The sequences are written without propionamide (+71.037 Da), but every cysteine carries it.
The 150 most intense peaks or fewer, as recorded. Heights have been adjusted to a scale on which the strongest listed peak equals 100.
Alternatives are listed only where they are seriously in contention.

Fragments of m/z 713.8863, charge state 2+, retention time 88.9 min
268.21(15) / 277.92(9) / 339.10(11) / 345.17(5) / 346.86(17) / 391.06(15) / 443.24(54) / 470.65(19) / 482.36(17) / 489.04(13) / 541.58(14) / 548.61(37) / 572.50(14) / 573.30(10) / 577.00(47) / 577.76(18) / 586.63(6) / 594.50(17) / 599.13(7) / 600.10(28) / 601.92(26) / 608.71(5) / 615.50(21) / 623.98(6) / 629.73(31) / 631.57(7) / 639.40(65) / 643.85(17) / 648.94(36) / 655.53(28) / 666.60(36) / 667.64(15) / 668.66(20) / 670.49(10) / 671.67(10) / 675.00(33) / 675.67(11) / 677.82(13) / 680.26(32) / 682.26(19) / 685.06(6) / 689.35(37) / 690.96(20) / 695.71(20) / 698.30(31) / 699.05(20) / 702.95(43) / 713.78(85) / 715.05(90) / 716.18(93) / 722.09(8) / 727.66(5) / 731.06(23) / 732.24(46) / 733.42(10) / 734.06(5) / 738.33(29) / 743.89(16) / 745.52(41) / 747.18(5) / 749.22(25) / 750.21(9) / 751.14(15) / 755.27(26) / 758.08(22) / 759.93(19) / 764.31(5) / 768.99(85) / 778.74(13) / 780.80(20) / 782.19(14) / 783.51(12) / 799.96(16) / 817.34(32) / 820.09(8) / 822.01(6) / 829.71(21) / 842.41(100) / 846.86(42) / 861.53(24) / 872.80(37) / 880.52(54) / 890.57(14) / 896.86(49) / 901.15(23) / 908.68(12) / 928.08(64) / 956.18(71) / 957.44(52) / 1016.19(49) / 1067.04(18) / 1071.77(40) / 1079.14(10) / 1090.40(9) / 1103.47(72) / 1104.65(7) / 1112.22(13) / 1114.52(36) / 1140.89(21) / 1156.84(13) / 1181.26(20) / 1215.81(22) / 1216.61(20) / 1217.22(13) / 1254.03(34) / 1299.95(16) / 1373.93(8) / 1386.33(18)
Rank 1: LPIFNPGDAAQGVK (confidence 90%)
Theoretical neutral mass: 1425.7616 Da
Mass error: -2.5 ppm
Backbone bonds with an ion: 6 of 13
Protein: C-GCAxxG-C-C family (Seleno)protein (Defa_00360, A0ABQ0E491)
Neutral mass: 1425.758 Da
Ions assigned:
345.17: y7^2
608.71: y12^2
682.26: b6
745.52: y8
842.41: y9
956.18: y10
1103.47: y11
1104.65: y11 iso1

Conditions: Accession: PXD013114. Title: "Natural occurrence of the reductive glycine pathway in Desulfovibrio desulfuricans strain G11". Sample origin: Desulfovibrio falkowii. Recorded for this sample: strain: G11 (DSM 7057); material: cells; medium: heterotrophic (acetate/H2/CO2/sulphate); time: late exponential phase. The peptides result from digestion with trypsin. Fragment spectra were generated by CID and measured on LTQ Orbitrap. Fragment m/z values are accurate only to about 0.5.